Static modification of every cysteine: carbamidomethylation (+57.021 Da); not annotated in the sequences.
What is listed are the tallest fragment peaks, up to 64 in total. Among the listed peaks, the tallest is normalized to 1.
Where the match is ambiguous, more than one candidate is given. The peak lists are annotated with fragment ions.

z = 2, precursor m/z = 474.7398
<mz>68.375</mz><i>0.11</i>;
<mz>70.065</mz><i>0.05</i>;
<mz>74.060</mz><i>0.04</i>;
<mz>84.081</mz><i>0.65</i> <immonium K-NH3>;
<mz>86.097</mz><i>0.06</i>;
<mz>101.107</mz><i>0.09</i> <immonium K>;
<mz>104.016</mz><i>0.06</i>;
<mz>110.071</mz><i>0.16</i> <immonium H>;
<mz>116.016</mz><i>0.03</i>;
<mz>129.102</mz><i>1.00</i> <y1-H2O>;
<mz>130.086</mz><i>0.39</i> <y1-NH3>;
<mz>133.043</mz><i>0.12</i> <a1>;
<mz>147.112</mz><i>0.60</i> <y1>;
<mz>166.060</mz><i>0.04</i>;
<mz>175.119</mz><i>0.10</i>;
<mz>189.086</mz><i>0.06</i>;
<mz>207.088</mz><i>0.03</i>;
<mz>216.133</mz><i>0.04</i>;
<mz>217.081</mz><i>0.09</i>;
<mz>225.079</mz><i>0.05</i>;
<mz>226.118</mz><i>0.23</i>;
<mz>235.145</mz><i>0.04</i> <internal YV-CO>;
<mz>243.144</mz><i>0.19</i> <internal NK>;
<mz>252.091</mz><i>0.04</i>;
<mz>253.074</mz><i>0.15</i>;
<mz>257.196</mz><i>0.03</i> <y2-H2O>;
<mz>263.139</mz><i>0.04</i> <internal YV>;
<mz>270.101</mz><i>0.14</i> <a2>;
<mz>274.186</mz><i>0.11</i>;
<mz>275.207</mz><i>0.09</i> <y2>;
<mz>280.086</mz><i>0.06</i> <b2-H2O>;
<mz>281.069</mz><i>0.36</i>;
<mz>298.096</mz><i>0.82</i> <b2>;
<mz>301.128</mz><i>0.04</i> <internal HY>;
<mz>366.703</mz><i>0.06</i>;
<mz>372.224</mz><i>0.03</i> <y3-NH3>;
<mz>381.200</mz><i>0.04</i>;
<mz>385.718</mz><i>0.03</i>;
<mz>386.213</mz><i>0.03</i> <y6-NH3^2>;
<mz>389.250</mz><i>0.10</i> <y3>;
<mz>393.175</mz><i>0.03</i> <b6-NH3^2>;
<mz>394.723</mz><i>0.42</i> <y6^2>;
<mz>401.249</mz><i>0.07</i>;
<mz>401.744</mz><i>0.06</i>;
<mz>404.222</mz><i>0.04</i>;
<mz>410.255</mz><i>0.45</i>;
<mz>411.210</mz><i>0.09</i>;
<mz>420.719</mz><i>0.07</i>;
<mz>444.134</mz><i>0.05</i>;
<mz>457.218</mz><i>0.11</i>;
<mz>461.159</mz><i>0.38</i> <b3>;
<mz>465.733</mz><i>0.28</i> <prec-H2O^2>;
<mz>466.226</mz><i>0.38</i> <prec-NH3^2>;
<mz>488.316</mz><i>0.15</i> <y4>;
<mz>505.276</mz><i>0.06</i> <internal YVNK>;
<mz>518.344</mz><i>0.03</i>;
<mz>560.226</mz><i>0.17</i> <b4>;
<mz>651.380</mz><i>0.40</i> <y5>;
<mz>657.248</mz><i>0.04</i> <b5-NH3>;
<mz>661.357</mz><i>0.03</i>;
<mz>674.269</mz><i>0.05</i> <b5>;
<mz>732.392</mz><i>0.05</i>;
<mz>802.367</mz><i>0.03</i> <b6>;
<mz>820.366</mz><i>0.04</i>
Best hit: CHYVNKK [almost certain, 99%]
Chemical formula: C41H65N13O11S | Calculated mass: 947.4647 Da | Precursor mass error: +0.3 ppm | Share of listed intensity explained: 71% | Observed mass: 947.465 Da | Order not fixed by the main ion series: none

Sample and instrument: Organism(s): Arabidopsis thaliana. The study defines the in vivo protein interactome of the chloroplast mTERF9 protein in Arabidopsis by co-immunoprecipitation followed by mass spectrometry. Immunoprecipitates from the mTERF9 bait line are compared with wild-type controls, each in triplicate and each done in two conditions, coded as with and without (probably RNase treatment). Spectrometer: Q Exactive.